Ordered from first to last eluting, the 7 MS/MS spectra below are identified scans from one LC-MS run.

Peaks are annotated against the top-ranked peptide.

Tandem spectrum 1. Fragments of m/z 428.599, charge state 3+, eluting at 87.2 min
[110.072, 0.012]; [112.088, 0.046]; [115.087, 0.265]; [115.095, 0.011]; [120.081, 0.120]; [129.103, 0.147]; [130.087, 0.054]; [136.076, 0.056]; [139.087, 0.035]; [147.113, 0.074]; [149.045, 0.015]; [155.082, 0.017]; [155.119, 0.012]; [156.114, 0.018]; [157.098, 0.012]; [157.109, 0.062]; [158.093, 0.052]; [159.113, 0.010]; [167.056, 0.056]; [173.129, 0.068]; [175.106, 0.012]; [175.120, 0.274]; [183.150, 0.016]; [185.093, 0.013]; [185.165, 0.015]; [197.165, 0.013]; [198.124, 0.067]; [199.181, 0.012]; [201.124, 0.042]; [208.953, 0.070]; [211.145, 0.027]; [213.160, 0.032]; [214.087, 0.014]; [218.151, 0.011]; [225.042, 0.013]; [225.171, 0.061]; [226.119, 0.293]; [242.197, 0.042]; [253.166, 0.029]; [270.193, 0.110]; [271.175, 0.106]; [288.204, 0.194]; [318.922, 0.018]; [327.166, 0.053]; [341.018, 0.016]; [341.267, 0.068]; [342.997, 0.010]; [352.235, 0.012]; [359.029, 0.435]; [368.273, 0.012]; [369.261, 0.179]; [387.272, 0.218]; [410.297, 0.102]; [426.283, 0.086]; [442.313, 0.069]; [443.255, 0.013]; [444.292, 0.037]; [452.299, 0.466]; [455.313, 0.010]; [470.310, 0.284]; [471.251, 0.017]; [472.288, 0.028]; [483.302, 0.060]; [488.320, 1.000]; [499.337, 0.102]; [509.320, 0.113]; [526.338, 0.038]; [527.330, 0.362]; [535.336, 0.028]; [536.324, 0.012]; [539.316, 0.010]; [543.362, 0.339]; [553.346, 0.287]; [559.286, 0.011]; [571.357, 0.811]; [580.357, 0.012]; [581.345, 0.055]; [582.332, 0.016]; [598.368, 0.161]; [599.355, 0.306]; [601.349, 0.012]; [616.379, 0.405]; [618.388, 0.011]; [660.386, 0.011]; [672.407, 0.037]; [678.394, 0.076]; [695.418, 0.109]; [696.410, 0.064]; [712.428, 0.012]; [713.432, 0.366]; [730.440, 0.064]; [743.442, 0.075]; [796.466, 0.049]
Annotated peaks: y1 at 175.120 | y2 at 288.204 | y3 at 387.272 | y4 at 488.320 | y5 at 616.379 | y6 at 713.432 | b2 at 270.193 | b3 at 369.261 | b4 at 470.310 | b5 at 571.357 | b7 at 796.466 | y1-18 at 157.109 | y1-17 at 158.093 | y2-17 at 271.175 | y5-18 at 598.368 | y5-17 at 599.355 | y6-18 at 695.418 | y6-17 at 696.410 | b2-17 at 253.166 | b3-17 at 352.235 | b4-18 at 452.299 | b5-18 at 553.346 | a2 at 242.197 | a3 at 341.267 | a4 at 442.313 | a5 at 543.362 | VT-28 internal at 173.129 | IV-28 internal at 185.165 | PQ-28 internal at 198.124 | VT internal at 201.124 | IV internal at 213.160 | PQ internal at 226.119 | TPQ internal at 327.166 | PQTVL internal at 539.316 | imm(R-17) at 112.088
Candidates:
1) RIVTTPQTVLR 99%
Molecular formula: C56H102N18O16; Intensity explained: 69%; Bonds covered: 9 of 10

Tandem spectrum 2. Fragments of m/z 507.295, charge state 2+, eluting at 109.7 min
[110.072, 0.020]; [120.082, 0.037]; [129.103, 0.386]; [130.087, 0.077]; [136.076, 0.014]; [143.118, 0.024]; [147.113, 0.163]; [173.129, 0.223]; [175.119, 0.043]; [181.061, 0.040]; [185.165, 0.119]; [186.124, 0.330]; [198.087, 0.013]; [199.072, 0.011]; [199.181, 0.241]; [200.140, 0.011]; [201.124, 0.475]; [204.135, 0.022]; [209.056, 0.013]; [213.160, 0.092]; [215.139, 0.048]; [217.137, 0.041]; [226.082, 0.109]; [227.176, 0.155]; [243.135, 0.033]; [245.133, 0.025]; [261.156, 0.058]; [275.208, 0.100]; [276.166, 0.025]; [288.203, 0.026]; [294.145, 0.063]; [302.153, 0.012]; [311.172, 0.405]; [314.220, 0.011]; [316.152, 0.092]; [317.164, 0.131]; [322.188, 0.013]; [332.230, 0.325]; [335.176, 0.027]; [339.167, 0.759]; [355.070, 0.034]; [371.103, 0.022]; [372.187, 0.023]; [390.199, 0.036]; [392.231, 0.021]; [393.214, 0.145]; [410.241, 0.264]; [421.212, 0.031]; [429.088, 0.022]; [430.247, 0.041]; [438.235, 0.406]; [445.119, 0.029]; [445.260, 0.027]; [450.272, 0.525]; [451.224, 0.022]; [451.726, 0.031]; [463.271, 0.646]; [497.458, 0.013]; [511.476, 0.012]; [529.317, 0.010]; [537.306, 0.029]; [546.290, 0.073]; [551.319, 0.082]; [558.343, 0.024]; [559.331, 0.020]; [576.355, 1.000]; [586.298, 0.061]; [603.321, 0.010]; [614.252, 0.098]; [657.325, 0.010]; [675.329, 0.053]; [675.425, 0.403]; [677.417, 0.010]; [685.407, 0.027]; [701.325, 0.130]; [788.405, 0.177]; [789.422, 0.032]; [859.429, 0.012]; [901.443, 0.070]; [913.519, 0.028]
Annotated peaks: y1 at 147.113 | y2 at 275.208 | y3 at 332.230 | y4 at 463.271 | y5 at 576.355 | y6 at 675.425 | b2 at 226.082 | b3 at 339.167 | b4 at 438.235 | b5 at 551.319 | y1-18 at 129.103 | y1-17 at 130.087 | y3-18 at 314.220 | y4-18 at 445.260 | y5-17 at 559.331 | b2-17 at 209.056 | b4-17 at 421.212 | a2 at 198.087 | a3 at 311.172 | a4 at 410.241 | LV-28 internal at 185.165 | GK internal at 186.124 | LV internal at 213.160 | IM-28 internal at 217.137 | IM internal at 245.133 | IMG internal at 302.153 | MGK internal at 317.164 | IMGK internal at 430.247
Candidates:
1) [Gln->pyro-Glu]-QNLVIMGKK 99%
Molecular formula: C45H80N12O12S; Intensity explained: 63%; Bonds covered: 7 of 8

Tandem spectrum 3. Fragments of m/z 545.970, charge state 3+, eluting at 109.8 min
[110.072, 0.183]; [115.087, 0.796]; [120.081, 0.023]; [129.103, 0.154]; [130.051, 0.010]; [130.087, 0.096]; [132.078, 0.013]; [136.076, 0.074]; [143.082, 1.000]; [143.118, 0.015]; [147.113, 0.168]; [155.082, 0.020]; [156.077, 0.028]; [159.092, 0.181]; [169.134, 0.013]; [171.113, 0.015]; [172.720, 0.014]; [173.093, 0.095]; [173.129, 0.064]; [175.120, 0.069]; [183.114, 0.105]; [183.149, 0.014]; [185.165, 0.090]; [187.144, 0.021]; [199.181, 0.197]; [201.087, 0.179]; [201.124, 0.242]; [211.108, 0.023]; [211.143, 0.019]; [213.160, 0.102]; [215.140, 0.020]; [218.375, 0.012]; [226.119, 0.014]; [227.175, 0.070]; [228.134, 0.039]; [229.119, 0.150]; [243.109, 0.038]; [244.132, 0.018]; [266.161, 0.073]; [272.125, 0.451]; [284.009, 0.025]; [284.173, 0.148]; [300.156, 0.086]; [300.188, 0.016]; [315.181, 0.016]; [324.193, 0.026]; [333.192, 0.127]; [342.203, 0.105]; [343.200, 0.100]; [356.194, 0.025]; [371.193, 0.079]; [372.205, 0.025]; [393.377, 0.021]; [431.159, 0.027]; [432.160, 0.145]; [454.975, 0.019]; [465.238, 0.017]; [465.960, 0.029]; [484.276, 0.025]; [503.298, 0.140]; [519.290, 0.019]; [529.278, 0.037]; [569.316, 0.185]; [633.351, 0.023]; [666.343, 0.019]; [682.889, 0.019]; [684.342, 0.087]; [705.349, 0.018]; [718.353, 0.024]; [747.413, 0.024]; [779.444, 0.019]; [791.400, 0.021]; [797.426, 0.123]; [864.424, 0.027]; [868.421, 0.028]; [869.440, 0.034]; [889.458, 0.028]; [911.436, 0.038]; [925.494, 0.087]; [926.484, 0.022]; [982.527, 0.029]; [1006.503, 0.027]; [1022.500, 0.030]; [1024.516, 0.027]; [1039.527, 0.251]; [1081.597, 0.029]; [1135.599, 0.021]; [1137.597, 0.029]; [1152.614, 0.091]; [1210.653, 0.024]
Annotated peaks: y1 at 147.113 | y2 at 284.173 | y4 at 569.316 | y5 at 684.342 | y6 at 797.426 | y7 at 925.494 | y8 at 1039.527 | y9 at 1152.614 | y10^2+ at 633.351 | y11^2+ at 682.889 | y12^2+ at 747.413 | b2 at 143.082 | b3 at 272.125 | b4 at 371.193 | b5 at 484.276 | y1-18 at 129.103 | y1-17 at 130.087 | y2-18 at 266.161 | y8-17 at 1022.500 | y9-17 at 1135.599 | a2 at 115.087 | a3 at 244.132 | a4 at 343.200 | AE-28 internal at 173.093 | VL-28 internal at 185.165 | LI-28 internal at 199.181 | AE internal at 201.087 | EV-28 internal at 201.124 | EV-18 internal at 211.108 | VL internal at 213.160 | LI internal at 227.175 | IN internal at 228.134 | EV internal at 229.119 | NQ internal at 243.109 | AEV internal at 300.156 | EVL-18 internal at 324.193 | EVL internal at 342.203 | INQ internal at 356.194 | imm(H) at 110.072
Candidates:
1) AAEVLINQLDREHK 90%
Molecular formula: C70H118N22O23; Intensity explained: 75%; Bonds covered: 11 of 13

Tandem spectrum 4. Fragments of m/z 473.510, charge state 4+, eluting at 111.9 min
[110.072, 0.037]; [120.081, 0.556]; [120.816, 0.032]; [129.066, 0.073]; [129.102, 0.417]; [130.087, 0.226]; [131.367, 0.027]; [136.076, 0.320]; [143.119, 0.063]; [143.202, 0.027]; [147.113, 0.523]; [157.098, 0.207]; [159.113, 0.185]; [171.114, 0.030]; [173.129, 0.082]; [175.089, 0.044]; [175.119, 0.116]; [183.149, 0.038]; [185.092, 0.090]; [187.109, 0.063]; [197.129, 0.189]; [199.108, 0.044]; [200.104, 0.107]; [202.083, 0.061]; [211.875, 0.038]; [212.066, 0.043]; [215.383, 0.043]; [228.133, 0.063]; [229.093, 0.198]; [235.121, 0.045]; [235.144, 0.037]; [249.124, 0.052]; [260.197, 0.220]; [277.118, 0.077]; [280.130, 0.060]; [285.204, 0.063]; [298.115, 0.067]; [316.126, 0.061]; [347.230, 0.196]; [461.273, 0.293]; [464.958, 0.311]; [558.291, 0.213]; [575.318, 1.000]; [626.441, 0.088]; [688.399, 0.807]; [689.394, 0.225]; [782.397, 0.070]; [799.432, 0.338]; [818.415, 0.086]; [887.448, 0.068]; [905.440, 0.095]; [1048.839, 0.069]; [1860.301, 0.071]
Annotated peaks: y1 at 147.113 | y2 at 260.197 | y3 at 347.230 | y4 at 461.273 | y5 at 575.318 | y6 at 688.399 | b2 at 285.204 | b6 at 818.415 | y1-18 at 129.102 | y1-17 at 130.087 | y5-17 at 558.291 | y7-17 at 799.432 | VA-28 internal at 143.119 | SV-28 internal at 159.113 | VA internal at 171.114 | SV internal at 187.109 | AQ internal at 200.104 | NS internal at 202.083 | LN internal at 228.133 | NN internal at 229.093 | FE-28 internal at 249.124 | FE internal at 277.118 | NNS-18 internal at 298.115 | NNS internal at 316.126 | imm(F) at 120.081
Candidates:
1) KREQFESVAQLNNSLK 90%
Molecular formula: C81H135N25O27; Intensity explained: 70%; Bonds covered: 8 of 15

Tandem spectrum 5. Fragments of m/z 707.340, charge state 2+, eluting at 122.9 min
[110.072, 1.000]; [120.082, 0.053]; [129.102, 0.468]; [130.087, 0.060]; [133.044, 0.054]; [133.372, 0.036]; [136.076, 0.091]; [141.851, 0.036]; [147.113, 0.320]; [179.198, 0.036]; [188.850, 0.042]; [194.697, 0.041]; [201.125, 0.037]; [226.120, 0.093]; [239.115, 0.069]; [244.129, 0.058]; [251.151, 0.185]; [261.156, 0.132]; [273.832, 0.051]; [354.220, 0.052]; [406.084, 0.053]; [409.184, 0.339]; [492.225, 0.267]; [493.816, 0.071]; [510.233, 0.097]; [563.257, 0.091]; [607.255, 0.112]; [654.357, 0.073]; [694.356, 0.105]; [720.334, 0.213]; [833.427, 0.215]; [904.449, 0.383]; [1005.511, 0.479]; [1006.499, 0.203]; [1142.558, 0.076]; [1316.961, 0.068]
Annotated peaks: y1 at 147.113 | y2 at 261.156 | y4 at 492.225 | y5 at 607.255 | y6 at 720.334 | y7 at 833.427 | y8 at 904.449 | y9 at 1005.511 | y10 at 1142.558 | b3 at 409.184 | b4 at 510.233 | b6 at 694.356 | y1-18 at 129.102 | y1-17 at 130.087 | b5-18 at 563.257 | a2 at 244.129 | HT internal at 239.115 | IH internal at 251.151 | imm(H) at 110.072 | imm(C(cam)) at 133.044
Candidates:
1) [Carbamyl]-DIHTALLDC[Carbamidomethyl]ANK 90%
Molecular formula: C58H96N18O21S; Intensity explained: 82%; Bonds covered: 9 of 11

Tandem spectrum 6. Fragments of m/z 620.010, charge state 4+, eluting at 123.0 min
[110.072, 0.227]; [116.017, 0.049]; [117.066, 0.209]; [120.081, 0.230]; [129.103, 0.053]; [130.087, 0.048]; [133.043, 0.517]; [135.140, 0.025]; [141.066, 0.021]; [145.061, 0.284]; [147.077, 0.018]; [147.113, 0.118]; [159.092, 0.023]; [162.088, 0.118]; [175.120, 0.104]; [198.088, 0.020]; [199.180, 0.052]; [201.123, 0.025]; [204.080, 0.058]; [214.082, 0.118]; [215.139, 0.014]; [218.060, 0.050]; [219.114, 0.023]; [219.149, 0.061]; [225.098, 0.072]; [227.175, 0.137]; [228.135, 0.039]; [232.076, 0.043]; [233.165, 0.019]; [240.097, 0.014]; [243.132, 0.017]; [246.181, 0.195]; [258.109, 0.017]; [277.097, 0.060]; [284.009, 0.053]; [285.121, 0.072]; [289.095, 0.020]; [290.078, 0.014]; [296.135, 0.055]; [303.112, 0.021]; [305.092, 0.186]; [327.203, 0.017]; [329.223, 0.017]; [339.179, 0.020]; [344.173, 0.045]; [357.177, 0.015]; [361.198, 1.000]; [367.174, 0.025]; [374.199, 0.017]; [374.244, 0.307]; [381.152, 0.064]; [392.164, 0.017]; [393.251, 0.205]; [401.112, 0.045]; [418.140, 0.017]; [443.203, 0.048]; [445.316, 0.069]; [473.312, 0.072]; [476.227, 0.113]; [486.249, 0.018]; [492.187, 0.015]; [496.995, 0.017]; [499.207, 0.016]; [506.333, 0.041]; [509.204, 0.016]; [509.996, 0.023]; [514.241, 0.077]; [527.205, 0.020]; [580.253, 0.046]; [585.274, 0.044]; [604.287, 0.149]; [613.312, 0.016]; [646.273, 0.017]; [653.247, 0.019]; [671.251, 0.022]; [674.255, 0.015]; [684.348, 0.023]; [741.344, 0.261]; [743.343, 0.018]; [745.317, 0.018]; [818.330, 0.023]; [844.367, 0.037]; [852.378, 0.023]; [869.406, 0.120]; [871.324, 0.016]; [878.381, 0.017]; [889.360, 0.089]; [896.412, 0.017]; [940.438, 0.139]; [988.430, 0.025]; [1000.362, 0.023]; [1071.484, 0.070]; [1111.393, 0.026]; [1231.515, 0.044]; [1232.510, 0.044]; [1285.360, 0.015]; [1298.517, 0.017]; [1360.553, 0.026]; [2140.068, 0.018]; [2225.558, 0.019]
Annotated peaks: y1 at 175.120 | y2 at 361.198 | y3 at 476.227 | y4 at 604.287 | y5 at 741.344 | y6 at 869.406 | y7 at 940.438 | y8 at 1071.484 | y9 at 1231.515 | y10 at 1360.553 | b2 at 145.061 | b3 at 305.092 | b7 at 671.251 | b8 at 818.330 | b9 at 889.360 | b10 at 988.430 | y2-17 at 344.173 | y6-17 at 852.378 | b7-18 at 653.247 | a2 at 117.066 | a3 at 277.097 | C[Carbamidomethyl]A-28 internal at 204.080 | GC[Carbamidomethyl] internal at 218.060 | FA internal at 219.114 | SH internal at 225.098 | C[Carbamidomethyl]A internal at 232.076 | GC[Carbamidomethyl]A internal at 289.095 | ASH internal at 296.135 | C[Carbamidomethyl]AA internal at 303.112 | AASH internal at 367.174 | HQD internal at 381.152 | ASHF internal at 443.203 | imm(H) at 110.072 | imm(F) at 120.081 | imm(C(cam)) at 133.043 | imm(W) at 159.092 | y9 M+1 at 1232.510
Candidates:
1) SGC[Carbamidomethyl]AASHFAVQ[Deamidated]EC[Carbamidomethyl]MAQHQDWR 90%
2) SGC[Carbamidomethyl]AASHFAVQEC[Carbamidomethyl]MAQHQDWR via the M+1 peak 10%
The extra dalton could be deamidation or an isotope peak.
Molecular formula: C102H149N33O34S3; Intensity explained: 62%; Bonds covered: 16 of 20

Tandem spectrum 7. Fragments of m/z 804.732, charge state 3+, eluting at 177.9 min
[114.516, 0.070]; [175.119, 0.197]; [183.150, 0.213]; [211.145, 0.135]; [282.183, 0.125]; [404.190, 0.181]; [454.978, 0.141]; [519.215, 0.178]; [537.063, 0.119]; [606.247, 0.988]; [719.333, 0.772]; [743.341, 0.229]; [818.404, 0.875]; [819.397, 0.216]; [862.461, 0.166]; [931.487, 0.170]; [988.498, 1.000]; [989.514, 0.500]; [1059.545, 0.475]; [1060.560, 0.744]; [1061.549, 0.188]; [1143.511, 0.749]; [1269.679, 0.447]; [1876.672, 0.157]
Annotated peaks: y1 at 175.119 | y3 at 404.190 | y4 at 519.215 | y5 at 606.247 | y6 at 719.333 | y7 at 818.404 | y8 at 931.487 | y9 at 988.498 | y10 at 1059.545 | y12 at 1269.679 | b9 at 743.341 | b13 at 1143.511 | PL-28 internal at 183.150 | PL internal at 211.145 | PLA internal at 282.183
Candidates:
1) ERGAGASGGPSTDPLAGLVLSDNDR 90%
Molecular formula: C98H162N32O39; Intensity explained: 75%; Bonds covered: 11 of 24

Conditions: The sample comes from Homo sapiens. Conditions of this sample: strain: HEK293T; material: cells; method: Q Exactive, data-dependent MS/MS. Cleavage enzyme: trypsin. Note that fragmentation was by HCD.